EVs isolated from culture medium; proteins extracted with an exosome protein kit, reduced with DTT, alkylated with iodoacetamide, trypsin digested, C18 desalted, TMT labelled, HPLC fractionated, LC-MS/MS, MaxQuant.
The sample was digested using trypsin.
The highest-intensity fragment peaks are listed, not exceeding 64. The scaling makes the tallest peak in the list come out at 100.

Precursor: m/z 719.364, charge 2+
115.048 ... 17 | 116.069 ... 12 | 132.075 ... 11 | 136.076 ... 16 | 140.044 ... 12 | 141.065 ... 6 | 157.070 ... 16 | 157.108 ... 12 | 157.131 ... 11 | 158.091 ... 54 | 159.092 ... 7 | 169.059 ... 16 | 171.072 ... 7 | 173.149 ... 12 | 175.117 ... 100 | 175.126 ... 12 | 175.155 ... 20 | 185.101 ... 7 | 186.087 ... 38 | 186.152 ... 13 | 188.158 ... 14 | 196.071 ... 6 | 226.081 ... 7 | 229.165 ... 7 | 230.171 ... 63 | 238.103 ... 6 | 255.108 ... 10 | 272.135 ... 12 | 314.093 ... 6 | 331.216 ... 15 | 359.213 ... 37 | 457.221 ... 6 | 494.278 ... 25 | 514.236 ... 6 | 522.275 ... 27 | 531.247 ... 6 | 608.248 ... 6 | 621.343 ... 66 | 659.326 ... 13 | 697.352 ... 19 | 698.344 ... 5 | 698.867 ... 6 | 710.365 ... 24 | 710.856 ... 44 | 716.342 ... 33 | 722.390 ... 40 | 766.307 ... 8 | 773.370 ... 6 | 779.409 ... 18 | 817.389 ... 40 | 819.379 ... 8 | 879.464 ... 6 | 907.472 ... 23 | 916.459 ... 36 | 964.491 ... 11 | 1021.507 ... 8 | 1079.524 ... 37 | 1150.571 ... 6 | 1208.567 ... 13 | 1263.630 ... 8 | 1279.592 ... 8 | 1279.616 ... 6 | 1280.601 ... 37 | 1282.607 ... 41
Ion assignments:
175.117 → y1
621.343 → b3
230.171 → cleaved tag
158.091 → y1-17
710.856 → prec-17^2
722.390 → b4
817.389 → y8
186.087 → int(GQ)
359.213 → b1
1079.524 → y10
916.459 → y9
716.342 → y7
522.275 → b2
494.278 → a2
710.365 → prec-18^2
907.472 → b6
779.409 → b5
136.076 → Imm-Y
331.216 → a1
659.326 → y6
157.108 → y1-18
272.135 → y2-17
964.491 → b7
1263.630 → b10
1021.507 → b8
159.092 → y1-17 isotope
457.221 → y4-17
514.236 → y5-17
Candidate peptides: {"(+229.16)-EYVTGQGGQNR": 0.99}
Modified residues: a TMT 6/10/11-plex tag on the N-terminus
Bonds covered: 9 of 10
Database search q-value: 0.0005
Source protein: CAP-Gly domain-containing protein (HaLaN_07622, A0A699YP04)
Location: 18-28
Order not shown by the fragments: Q9-N10